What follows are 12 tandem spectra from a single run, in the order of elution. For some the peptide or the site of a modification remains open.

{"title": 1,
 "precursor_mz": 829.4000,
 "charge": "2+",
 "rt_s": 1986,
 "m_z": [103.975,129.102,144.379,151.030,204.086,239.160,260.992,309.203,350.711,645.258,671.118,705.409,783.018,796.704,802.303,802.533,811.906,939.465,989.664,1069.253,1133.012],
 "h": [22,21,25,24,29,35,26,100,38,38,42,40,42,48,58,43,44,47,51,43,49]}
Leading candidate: no reliable match
Neutral mass: 1656.785 Da

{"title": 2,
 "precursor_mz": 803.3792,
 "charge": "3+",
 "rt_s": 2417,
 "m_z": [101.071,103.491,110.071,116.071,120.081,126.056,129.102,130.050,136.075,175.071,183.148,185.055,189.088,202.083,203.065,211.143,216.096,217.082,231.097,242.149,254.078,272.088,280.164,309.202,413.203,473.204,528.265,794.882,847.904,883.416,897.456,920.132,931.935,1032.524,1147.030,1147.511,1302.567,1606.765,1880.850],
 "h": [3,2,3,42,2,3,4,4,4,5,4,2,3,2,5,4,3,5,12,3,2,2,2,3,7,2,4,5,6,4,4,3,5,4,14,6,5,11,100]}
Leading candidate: LQDTEEKSRSFSASQADPLSDP, probability 90%
Bond coverage: 6 of 21
Organism: Homo sapiens
Neutral mass: 2407.116 Da
Order not shown by the fragments: L1-Q2, D3-Q15, P18-S20
Annotated peaks:
1880.85	b17
116.07	y1
1147.03	b21^2
231.10	y2
413.20	y4-18
847.90	b15^2
175.07	int. SD-28
931.94	b17-18^2
217.08	int. DT
203.07	int. SD
528.27	y5
183.15	int. PL-28
883.42	b16^2
211.14	int. PL
216.10	int. SQ
101.07	immonium Q
189.09	int. DT-28
242.15	b2
120.08	immonium F
185.06	int. SD-18

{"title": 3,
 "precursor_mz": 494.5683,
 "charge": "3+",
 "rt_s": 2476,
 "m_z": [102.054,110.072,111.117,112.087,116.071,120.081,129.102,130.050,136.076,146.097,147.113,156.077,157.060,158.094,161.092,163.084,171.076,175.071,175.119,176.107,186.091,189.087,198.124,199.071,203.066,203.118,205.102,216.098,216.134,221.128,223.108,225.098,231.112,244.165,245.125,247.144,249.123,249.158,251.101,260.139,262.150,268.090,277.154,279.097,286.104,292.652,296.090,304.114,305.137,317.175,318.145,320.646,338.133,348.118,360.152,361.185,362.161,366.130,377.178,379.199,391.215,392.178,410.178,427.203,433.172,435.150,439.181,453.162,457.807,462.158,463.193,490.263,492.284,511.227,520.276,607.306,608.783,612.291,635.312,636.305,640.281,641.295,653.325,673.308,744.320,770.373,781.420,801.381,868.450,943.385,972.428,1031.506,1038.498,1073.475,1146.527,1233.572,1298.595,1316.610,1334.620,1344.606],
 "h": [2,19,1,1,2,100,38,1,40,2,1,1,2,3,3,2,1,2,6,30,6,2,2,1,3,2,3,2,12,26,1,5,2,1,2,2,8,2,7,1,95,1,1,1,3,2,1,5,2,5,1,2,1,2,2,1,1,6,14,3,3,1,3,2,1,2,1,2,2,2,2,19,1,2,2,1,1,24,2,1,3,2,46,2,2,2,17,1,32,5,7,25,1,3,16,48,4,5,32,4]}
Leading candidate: FTSDYSKYLDSR, probability 99%
Bond coverage: 10 of 11
Neutral mass: 1480.683 Da
Order not shown by the fragments: S3-D4
Annotated peaks:
120.08	immonium F
262.15	y2
1233.57	y10
653.33	y5
136.08	immonium Y
1334.62	y11
868.45	y7
221.13	a2
1031.51	y8
490.26	y4
781.42	y6
377.18	y3
216.13	int. SK
249.12	b2
251.10	int. YS
175.12	y1
366.13	int. SDY
304.11	int. TSD
1316.61	y11-18
203.07	int. SD
379.20	int. YSK
286.10	int. TSD-18
391.22	y6^2
158.09	y1-17
161.09	int. TS-28
231.11	b2-18
520.28	int. KYLD
245.13	y2-17
453.16	int. SDYS
635.31	y5-18
198.12	int. SK-18
360.15	y3-17
249.16	int. YL-28
175.07	int. SD-28
189.09	int. TS
348.12	int. SDY-18
223.11	int. YS-28
608.78	y10-17^2
112.09	immonium R-17
279.10	int. DY
492.28	int. SKYL
318.15	b3-18
392.18	int. YLD
277.15	int. YL
433.17	b4-18
171.08	int. TS-18
361.19	int. YSK-18

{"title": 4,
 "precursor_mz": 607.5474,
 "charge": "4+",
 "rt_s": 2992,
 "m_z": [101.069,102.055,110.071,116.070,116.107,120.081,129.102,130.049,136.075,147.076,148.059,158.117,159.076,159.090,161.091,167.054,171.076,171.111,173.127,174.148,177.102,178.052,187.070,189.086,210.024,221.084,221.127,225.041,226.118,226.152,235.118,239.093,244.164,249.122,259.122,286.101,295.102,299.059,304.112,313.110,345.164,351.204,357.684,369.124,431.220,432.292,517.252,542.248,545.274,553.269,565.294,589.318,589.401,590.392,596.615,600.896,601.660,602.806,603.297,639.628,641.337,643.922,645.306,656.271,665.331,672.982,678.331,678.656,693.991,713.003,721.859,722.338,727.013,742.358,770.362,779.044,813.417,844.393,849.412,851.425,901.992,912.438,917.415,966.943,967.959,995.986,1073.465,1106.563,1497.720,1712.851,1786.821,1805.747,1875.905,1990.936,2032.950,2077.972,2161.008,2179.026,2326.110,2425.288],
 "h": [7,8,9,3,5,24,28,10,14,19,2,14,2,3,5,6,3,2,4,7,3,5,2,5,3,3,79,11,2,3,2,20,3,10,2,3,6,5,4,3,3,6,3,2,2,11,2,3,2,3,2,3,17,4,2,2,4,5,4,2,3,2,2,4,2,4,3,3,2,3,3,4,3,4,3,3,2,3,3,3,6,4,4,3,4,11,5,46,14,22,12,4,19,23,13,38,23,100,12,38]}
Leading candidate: TFTSDYSKYLDSRRAQDFVQ, probability 99%
Bond coverage: 10 of 19
Neutral mass: 2426.160 Da
Order not shown by the fragments: Y9-D11, S12-V19
Annotated peaks:
2179.03	y18
221.13	a2
1106.56	y9
2077.97	y17
120.08	immonium F
2161.01	y18-18
1990.94	y16
1712.85	y14
1875.91	y15
147.08	y1
1497.72	y12
136.08	immonium Y
2326.11	y19
995.99	y16^2
249.12	b2
130.05	y1-17
101.07	immonium Q
161.09	int. TS-28
189.09	int. TS
304.11	int. TSD
286.10	int. TSD-18
727.01	y18^3
171.08	int. TS-18
813.42	y13^2
545.27	y9-17^2

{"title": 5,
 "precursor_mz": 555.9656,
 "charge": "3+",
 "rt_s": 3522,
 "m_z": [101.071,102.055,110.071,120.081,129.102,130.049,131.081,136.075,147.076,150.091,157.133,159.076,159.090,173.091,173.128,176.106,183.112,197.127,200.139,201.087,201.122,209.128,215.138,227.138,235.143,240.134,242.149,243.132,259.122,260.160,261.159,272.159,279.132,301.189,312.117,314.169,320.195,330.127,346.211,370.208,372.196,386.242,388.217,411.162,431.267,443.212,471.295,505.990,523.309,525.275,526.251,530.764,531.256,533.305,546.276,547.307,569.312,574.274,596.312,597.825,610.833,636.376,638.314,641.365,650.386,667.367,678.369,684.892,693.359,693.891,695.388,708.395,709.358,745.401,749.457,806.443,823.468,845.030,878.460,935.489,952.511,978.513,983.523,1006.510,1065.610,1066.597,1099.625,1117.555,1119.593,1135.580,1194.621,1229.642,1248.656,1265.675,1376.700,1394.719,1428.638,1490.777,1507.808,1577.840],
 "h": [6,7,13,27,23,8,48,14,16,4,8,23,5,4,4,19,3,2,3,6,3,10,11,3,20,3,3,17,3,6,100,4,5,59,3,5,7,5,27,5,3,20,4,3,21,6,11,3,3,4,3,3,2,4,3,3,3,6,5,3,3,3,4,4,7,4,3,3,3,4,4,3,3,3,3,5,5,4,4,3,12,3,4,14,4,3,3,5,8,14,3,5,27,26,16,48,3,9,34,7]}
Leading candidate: SAIEAELEKVAHQLQ, probability 99%
Bond coverage: 13 of 14
Neutral mass: 1664.875 Da
Order not shown by the fragments: S1-A2
Annotated peaks:
131.08	a2
1394.72	y12
1507.81	y13
1248.66	y11-17
1265.68	y11
159.08	b2
243.13	y2-17
1376.70	y12-18
147.08	y1
110.07	immonium H
952.51	y8
1490.78	y13-17
130.05	y1-17
102.06	immonium E
101.07	immonium Q
443.21	int. IEAE
260.16	y2
314.17	int. AIE
823.47	y7
370.21	y3-18
596.31	y5
806.44	y7-17
330.13	int. EAE
388.22	y3
272.16	b3
533.31	y9^2
1065.61	y9
695.39	y6
525.28	y4
935.49	y8-17
312.12	int. EAE-18
242.15	y2-18
597.83	y10^2
745.40	y13-18^2

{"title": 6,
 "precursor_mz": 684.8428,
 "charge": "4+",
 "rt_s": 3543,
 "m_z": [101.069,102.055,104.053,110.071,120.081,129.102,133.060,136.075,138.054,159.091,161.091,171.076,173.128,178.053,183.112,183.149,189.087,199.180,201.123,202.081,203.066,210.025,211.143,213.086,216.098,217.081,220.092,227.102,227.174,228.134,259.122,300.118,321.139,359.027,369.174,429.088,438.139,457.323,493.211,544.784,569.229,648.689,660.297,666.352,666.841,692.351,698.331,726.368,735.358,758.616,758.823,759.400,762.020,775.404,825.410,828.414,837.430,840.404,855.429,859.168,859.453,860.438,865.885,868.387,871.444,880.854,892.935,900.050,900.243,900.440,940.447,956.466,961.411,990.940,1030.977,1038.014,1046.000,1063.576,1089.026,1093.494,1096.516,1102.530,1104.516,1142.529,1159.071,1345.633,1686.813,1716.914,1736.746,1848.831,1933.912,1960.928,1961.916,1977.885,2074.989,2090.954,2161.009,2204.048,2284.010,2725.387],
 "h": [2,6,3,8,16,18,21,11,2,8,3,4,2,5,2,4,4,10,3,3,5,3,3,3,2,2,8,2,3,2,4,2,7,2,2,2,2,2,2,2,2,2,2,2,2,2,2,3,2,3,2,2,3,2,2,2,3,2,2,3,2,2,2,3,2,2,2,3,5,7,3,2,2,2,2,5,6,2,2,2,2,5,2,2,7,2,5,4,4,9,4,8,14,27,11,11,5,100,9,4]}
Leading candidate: IIGGTEC[Carbamidomethyl]KPHSRPYMAYLEIVTSN, probability 90%
Bond coverage: 8 of 23
Organism: Homo sapiens
Neutral mass: 2735.342 Da
Order not shown by the fragments: G3-Y17
Annotated peaks:
2204.05	b19
133.06	y1
1961.92	b17
136.08	immonium Y
2074.99	b18
199.18	a2
220.09	y2
110.07	immonium H
1159.07	b20^2
321.14	y3
102.06	immonium E
1038.01	b18^2
203.07	y2-17
1102.53	b19^2
189.09	int. TS
171.08	int. TS-18
227.17	b2
202.08	y2-18
201.12	int. VT
104.05	immonium M
161.09	int. TS-28
692.35	b18^3
735.36	b19^3
183.11	int. VT-18
216.10	int. GGT
228.13	int. IGG
173.13	int. VT-28

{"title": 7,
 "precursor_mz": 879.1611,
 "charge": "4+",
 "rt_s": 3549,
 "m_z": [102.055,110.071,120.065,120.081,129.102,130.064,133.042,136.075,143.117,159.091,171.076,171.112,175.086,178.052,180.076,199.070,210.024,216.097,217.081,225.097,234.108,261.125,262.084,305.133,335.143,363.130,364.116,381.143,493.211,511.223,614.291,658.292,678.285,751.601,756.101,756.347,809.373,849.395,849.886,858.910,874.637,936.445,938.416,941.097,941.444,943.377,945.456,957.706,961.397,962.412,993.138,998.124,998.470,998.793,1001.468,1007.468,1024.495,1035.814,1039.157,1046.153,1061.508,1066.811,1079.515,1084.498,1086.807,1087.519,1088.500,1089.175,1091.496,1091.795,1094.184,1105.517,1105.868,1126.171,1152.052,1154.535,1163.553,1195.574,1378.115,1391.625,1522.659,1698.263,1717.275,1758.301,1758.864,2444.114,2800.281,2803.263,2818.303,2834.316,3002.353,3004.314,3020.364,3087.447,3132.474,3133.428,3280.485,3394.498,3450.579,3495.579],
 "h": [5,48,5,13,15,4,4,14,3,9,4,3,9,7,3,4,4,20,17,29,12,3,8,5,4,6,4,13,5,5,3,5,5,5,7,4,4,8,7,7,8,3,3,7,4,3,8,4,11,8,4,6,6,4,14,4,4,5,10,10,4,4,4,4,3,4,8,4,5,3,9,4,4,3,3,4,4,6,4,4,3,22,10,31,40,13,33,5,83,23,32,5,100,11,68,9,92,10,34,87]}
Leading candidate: not identified
Neutral mass: 3512.615 Da

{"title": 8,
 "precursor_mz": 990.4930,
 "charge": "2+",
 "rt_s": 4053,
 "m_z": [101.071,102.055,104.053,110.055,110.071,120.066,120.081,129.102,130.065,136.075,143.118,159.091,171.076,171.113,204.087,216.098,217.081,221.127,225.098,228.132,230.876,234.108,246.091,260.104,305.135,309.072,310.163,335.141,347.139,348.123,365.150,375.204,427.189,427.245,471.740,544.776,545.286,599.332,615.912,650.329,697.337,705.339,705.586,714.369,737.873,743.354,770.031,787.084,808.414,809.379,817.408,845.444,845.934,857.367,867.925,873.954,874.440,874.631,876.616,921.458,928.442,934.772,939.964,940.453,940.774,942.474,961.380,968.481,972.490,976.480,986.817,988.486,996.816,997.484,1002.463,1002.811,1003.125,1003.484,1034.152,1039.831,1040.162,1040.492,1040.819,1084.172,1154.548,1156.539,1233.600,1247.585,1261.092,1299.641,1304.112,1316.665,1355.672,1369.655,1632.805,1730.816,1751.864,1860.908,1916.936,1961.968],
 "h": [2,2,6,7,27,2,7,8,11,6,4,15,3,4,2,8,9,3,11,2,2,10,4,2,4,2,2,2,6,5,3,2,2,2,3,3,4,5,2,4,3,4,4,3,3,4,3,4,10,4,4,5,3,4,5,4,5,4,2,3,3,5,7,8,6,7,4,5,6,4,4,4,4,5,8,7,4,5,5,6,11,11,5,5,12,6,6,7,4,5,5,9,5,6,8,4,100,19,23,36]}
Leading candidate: LDSRRAQDFVQWLMNT, probability 90%
Bond coverage: 6 of 15
Neutral mass: 1978.971 Da
Order not shown by the fragments: L1-D2, S3-D8, F9-Q11, W12-L13
Annotated peaks:
1751.86	y14
1860.91	b15
159.09	immonium W
234.11	y2
808.41	b13^2
1316.67	b11
217.08	y2-17
216.10	y2-18
120.08	immonium F
942.47	b8
104.05	immonium M
347.14	y3-18
348.12	y3-17
1299.64	b11-17
867.93	y14-17^2
743.35	b12-17^2
873.95	b14^2
650.33	b11-17^2
471.74	b8^2
365.15	y3
102.06	y1-18
375.20	int. FVQ
101.07	immonium Q
120.07	y1

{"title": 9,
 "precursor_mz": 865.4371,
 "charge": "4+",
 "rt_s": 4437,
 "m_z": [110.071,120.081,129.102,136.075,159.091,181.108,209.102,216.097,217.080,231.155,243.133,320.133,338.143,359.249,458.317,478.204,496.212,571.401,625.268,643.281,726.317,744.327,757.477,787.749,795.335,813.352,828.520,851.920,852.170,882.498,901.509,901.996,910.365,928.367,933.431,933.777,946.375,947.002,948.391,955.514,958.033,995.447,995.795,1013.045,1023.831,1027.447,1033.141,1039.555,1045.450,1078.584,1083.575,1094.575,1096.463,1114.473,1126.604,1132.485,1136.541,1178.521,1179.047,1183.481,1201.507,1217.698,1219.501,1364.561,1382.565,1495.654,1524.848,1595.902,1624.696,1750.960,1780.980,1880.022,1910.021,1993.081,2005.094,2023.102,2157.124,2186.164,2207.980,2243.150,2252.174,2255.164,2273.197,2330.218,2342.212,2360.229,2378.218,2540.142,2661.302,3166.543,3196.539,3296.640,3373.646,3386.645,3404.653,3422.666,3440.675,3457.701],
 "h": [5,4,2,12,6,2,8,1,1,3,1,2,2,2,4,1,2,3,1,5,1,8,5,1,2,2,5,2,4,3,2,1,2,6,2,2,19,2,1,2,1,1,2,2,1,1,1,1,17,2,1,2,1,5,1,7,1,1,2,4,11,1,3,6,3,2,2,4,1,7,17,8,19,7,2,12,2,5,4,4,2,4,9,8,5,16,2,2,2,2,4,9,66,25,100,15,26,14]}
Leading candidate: unidentified
Neutral mass: 3457.719 Da

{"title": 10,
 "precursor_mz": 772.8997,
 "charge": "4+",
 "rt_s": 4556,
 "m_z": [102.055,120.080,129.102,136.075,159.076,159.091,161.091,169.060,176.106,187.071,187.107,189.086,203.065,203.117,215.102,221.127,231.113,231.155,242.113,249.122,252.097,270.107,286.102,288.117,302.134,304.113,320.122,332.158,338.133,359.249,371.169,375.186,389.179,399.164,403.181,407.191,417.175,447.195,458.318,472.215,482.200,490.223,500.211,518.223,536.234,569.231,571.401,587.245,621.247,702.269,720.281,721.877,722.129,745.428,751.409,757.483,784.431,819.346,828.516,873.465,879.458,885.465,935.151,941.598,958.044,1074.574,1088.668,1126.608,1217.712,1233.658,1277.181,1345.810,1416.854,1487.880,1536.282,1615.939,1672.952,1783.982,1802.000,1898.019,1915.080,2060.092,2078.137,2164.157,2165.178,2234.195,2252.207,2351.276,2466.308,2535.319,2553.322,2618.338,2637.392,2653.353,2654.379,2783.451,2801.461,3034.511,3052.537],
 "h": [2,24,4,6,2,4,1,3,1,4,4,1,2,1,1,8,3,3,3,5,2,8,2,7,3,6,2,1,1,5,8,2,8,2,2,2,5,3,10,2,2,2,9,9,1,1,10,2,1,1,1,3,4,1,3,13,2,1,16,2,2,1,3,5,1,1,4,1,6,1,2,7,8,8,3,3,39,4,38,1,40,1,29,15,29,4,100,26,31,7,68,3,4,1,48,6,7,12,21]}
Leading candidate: none found
Neutral mass: 3087.570 Da

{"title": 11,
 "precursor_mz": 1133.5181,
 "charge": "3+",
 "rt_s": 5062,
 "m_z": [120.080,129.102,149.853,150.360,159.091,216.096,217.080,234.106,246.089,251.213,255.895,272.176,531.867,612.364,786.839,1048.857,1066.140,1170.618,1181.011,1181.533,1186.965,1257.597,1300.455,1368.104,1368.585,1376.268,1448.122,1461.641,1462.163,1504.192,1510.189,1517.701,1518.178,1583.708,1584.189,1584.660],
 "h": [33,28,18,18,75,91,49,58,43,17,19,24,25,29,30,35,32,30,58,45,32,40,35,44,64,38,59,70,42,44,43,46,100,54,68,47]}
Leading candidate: no reliable match
Neutral mass: 3397.532 Da

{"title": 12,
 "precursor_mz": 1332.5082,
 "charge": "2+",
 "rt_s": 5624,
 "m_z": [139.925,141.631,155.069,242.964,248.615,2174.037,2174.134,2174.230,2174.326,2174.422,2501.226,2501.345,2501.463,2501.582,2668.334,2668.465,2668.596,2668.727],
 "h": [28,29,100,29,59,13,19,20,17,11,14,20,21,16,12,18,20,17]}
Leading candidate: not identified
Neutral mass: 2663.002 Da

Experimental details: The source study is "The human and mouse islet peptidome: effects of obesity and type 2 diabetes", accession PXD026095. Species listed for the study: Homo sapiens and Mus musculus. No protease was used to prepare these peptides. MS used: Q Exactive.